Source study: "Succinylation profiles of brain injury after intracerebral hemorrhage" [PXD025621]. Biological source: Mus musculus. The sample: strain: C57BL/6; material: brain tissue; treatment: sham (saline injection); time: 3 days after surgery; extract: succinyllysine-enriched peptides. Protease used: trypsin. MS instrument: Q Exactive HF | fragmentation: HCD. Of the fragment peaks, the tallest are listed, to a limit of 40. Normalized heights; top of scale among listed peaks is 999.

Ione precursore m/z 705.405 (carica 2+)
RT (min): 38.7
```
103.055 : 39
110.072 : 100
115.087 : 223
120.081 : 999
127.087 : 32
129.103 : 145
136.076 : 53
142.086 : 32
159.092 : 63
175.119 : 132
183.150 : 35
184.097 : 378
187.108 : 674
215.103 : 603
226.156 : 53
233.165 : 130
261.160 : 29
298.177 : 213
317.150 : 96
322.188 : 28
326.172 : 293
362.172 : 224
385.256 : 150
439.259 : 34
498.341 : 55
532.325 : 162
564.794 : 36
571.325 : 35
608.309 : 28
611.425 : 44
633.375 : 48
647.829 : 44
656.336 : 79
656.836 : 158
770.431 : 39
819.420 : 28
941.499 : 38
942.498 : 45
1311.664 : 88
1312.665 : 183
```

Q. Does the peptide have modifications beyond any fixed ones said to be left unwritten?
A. Yes. Modification entry: succinylation on K6.

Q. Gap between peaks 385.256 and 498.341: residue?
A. The spacing of 113.085 matches leucine or isoleucine (L/I), whose residue mass is 113.084.

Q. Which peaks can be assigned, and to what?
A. y1 (175.12), y3 (385.26), y4 (498.34), y5 (611.43), b2 (215.10), a2 (187.11)

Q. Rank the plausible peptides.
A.
1. DVLENK(+100.02)LLPLR	0.99

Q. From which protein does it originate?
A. Dynamin-1 (Dnm1, P39053), residues 218 to 228; it is shared, with other genes numbering 2.

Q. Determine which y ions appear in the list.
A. y1, y3, y4 and y5.